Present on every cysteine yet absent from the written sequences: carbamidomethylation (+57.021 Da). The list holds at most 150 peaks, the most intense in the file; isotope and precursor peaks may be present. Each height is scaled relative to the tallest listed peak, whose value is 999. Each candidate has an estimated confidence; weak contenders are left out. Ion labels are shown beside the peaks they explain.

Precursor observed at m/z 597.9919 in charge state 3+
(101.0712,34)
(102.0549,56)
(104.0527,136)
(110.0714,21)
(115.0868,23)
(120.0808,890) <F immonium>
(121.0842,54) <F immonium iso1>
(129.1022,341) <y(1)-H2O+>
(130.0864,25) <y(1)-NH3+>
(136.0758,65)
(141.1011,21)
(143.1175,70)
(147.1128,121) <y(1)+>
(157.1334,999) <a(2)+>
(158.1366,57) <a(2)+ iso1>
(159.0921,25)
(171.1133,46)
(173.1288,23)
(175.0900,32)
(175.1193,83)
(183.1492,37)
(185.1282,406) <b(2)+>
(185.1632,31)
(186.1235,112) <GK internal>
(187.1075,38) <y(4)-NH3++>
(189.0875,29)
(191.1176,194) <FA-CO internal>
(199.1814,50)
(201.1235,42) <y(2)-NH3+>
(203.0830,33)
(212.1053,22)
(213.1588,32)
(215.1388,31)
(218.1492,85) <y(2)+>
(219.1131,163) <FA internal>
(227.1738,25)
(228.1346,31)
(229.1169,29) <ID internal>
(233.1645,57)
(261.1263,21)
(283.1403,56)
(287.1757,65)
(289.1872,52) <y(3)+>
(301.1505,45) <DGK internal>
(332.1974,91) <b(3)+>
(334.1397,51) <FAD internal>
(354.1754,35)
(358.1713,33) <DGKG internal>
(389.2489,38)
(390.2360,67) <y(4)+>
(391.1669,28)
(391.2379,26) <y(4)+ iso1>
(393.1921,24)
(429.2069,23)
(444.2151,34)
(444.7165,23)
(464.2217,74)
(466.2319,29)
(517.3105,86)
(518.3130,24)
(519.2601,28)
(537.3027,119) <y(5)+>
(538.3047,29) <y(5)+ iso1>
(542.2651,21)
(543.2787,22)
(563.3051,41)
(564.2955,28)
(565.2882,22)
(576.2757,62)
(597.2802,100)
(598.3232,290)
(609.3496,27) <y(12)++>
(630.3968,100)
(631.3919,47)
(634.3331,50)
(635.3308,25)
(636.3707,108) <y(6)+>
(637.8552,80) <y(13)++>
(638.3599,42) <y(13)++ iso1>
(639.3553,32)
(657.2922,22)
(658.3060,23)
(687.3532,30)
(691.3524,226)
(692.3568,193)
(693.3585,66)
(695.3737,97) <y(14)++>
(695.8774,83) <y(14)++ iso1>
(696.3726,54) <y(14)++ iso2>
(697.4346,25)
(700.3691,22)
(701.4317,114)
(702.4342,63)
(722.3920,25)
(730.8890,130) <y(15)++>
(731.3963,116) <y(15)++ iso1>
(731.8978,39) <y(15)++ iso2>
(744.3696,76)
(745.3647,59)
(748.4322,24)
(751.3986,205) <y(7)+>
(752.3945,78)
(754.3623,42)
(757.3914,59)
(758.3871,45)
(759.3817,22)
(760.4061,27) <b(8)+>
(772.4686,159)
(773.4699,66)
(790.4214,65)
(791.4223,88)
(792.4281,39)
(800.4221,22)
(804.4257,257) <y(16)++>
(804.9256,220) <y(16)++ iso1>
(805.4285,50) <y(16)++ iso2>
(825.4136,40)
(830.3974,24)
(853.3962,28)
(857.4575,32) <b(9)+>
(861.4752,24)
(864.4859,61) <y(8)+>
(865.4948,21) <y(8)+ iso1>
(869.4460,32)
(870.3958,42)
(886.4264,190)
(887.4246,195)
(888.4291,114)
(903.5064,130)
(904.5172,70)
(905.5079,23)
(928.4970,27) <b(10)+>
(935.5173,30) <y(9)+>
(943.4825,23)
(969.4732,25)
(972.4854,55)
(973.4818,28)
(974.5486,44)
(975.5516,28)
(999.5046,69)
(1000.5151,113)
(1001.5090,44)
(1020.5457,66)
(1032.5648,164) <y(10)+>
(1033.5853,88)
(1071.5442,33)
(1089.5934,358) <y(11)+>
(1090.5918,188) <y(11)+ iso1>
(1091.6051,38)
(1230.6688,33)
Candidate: ALFADGKGPAIDVFTAAK
Chance of being right: 0.99
Modified residues: none; Elemental formula: C83H130N20O24; Calculated monoisotopic mass: 1790.9567 Da; Backbone bonds with an ion: 16 of 17; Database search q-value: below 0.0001; Observed mass: 1790.954 Da; Residues whose order the peaks leave open: A1-L2
Likely co-fragmented peptide: TSINTNNAAMAALQTLR [z=3] - y(1)+ 175.1193, b(2)+ 189.0875, y(3)+ 389.2489, y(4)+ 517.3105, y(5)+ 630.3968, y(6)+ 701.4317, y(7)+ 772.4686, b(9)+ 887.4246, y(8)+ 903.5064, y(9)+ 974.5486

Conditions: The protein sample was treated with trypsin for digestion. The instrument in this experiment was Orbitrap Exploris 480; ions were fragmented by HCD.